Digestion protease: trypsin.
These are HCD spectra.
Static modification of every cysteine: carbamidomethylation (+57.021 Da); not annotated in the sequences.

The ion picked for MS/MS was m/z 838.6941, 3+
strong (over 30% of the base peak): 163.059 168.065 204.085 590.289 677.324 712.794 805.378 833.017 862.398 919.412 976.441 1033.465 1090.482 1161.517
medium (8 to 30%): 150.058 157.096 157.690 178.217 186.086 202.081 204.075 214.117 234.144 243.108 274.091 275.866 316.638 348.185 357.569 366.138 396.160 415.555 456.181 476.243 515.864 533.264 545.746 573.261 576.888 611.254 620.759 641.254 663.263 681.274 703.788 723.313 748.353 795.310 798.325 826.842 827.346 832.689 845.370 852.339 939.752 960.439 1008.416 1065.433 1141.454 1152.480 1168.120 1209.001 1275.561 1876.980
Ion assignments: y2 = 234.144; y3 = 348.185; y5 = 476.243; y6 = 533.264; y7 = 590.289; y8 = 677.324; y9 = 748.353; y10 = 805.378; y11 = 862.398; y12 = 919.412; y13 = 976.441; y14 = 1033.465; y15 = 1090.482; y15++ = 545.746; y16 = 1161.517; y17 = 1275.561; b2 = 157.096; b3 = 214.117; b10 = 723.313; b15 = 1008.416; b16 = 1065.433; b17 = 1152.480; b20++ = 712.794; b23++ = 798.325; b24++ = 826.842; y7-NH3 = 573.261; y11-NH3 = 845.370; b18-H2O++ = 611.254; b20-H2O++ = 703.788; prec-H2O+++ = 832.689; prec-NH3+++ = 833.017; internal NA = 186.086; internal SN = 202.081; internal NAG = 243.108; b24++ isotope = 827.346
Top hit: VGGSGGGGHGGGGGGGSSNAGGGGGGASGGGANSK, very high
Calculated mass: 2513.0624 Da
Matched intensity: 67%
Observed mass: 2513.060 Da